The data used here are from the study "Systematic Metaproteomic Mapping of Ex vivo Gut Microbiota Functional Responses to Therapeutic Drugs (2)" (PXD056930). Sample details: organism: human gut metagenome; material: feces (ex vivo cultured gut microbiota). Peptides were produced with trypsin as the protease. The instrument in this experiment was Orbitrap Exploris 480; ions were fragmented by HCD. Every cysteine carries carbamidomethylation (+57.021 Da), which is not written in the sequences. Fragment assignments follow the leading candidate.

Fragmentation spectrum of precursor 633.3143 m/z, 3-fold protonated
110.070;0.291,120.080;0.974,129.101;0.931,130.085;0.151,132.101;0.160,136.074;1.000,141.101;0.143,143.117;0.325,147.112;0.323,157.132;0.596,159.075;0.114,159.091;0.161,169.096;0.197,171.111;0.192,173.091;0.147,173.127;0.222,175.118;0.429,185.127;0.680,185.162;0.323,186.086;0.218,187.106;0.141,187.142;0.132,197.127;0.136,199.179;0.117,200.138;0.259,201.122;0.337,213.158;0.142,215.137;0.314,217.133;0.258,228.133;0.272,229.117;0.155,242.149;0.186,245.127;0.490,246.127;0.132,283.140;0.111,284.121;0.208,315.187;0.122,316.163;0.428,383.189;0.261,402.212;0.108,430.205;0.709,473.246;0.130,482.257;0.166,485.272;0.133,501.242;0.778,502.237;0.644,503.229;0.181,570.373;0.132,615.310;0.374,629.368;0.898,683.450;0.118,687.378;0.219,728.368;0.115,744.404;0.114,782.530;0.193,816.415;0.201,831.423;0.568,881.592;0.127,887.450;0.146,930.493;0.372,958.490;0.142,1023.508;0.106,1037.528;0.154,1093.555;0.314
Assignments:
mz,ion
175.118,y1
629.368,y6
315.187,y6^2
831.423,y8
930.493,y9
1093.555,y10
185.127,b2
157.132,a2
228.133,int. AVG
284.121,int. DPA
120.080,immonium F
136.074,immonium Y
First choice: IAVGDSDFYVSDPATGKR
Assignment confidence: 0.90
PTMs: none; Theoretical neutral mass: 1896.9218 Da; Precursor error: -0.4 ppm; Backbone bonds with an ion: 6 of 17; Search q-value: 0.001; Neutral mass: 1896.921 Da; Residues the ladder does not order: I1-A2, V3-F8, S11-D12, P13-K17